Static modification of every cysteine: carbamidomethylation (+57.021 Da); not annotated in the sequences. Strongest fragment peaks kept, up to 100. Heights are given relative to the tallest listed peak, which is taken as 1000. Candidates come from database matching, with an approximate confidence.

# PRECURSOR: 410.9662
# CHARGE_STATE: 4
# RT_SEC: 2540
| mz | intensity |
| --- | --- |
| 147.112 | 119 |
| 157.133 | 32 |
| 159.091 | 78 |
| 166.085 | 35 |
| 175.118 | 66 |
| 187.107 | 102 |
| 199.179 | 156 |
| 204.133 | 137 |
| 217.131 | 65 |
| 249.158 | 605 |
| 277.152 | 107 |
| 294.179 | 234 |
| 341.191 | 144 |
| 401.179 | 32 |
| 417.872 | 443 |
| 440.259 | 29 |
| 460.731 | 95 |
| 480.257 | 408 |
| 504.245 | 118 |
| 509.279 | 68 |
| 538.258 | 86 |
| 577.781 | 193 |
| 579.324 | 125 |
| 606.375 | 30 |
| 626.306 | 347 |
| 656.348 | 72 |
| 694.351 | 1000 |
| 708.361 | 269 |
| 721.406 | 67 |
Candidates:
* YILPFSHDEVVHGK [99%]
Elemental formula: C77H113N19O21
Mass error: -0.1 ppm
Bond coverage: 9 of 13
Measured neutral mass: 1639.836 Da
Specificity: one end was not made by the enzyme
Fragment annotation:
147.11 → y1
187.11 → y2-NH3
204.13 → y2
249.16 → a2
277.15 → b2
341.19 → y3
417.87 → y11^3+
440.26 → y4
460.73 → y8^2+
504.25 → y9^2+
577.78 → y10^2+
626.31 → y11^2+

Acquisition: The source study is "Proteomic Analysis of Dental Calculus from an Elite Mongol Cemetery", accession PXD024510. Recorded for this sample: organism: Homo sapiens; material: dental calculus (archaeological); extract: SP3 protein extraction, trypsin digest. Digestion was done with trypsin. The instrument in this experiment was Q Exactive.